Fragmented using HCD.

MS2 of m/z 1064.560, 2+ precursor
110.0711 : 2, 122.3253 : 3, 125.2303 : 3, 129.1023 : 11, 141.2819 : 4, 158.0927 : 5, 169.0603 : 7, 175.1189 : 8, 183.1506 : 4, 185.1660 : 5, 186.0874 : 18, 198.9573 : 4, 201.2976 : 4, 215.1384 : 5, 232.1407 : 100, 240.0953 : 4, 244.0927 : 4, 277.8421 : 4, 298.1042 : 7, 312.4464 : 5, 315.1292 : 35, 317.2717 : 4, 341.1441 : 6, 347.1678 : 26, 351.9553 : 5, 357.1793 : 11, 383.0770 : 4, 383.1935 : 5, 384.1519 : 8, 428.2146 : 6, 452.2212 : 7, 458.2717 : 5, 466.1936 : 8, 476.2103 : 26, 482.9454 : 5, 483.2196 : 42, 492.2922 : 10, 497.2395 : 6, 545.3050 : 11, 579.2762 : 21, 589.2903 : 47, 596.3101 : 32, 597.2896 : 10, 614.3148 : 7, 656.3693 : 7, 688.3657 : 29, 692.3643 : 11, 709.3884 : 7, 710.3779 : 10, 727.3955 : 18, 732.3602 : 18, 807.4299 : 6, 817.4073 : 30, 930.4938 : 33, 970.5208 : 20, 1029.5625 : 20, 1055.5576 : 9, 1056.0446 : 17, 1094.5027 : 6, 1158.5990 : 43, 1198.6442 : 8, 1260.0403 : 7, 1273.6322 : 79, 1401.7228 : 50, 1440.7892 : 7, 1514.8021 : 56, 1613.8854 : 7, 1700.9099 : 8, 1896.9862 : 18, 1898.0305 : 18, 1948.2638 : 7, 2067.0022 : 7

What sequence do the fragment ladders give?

Precursor: m/z 1064.560; charge: 2+; neutral mass: 2127.105 Da.

y series, C-terminal residue first, counted from water plus a proton (19.018):
y1 175.1189: +156.1011 = R
y2 232.1407: +57.0218 = G
y3 347.1678: +115.0271 = D
y4 476.2103: +129.0425 = E
y5 589.2903: +113.0800 = L/I
y6 688.3657: +99.0754 = V
y7 817.4073: +129.0416 = E
y8 930.4938: +113.0865 = L/I
y9 1029.5625: +99.0687 = V
y10 1158.5990: +129.0365 = E
y11 1273.6322: +115.0332 = D
y12 1401.7228: +128.0906 = K
y13 1514.8021: +113.0793 = L/I
y14 1613.8854: +99.0833 = V
y15 1700.9099: +87.0245 = S
Gap from the last y ion to MH+: 427.20 = a stretch of undetermined residues

b ladder, read from the N-terminal end, beginning with a proton (1.007):
b2 186.0874: +185.0801 = possibly A + N, or G + Q
b3 315.1292: +129.0418 = E
b4 428.2146: +113.0854 = L/I
b6 614.3148: +186.1002 = possibly S + V
b7 727.3955: +113.0807 = L/I
b9 970.5208: +243.1253 = possibly D + K, or R + S
b11 1198.6442: +228.1234 = possibly D + L/I, or E + V
b(n) 1896.9862: +698.3420 = a stretch of undetermined residues
Mass difference, last b ion to MH+ minus H2O: 213.12 = possibly G + R, or N + V

Putting the steps together: [gap 185.0801]ELSVLKDEVLEVLEDGR. This is not a full sequence. L is written for L/I.

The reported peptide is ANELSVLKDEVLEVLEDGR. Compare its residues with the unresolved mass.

- AN: calculated 185.080, observed 185.0801
Whole peptide: calculated 2127.106 Da, measured 2127.105.

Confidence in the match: firm
Fragment ions: y1 175.1189; y2 232.1407; y3 347.1678; y4 476.2103; y5 589.2903; y6 688.3657; y7 817.4073; y8 930.4938; y9 1029.5625; y10 1158.5990; y11 1273.6322; y12 1401.7228; y13 1514.8021; y14 1613.8854; y14(2+) 807.4299; y15 1700.9099; b2 186.0874; b3 315.1292; b4 428.2146; b6 614.3148; b7 727.3955; b9 970.5208; b11 1198.6442; b12(2+) 656.3693; b17 1896.9862; y12-H2O(2+) 692.3643; b2-NH3 169.0603; b3-NH3 298.1042; b5-H2O 497.2395; b6-H2O 596.3101; b6-NH3 597.2896; b7-H2O 709.3884; b7-NH3 710.3779; a2 158.0927; precursor-H2O(2+) 1055.5576; precursor-NH3(2+) 1056.0446; NE internal 244.0927; NEL internal 357.1793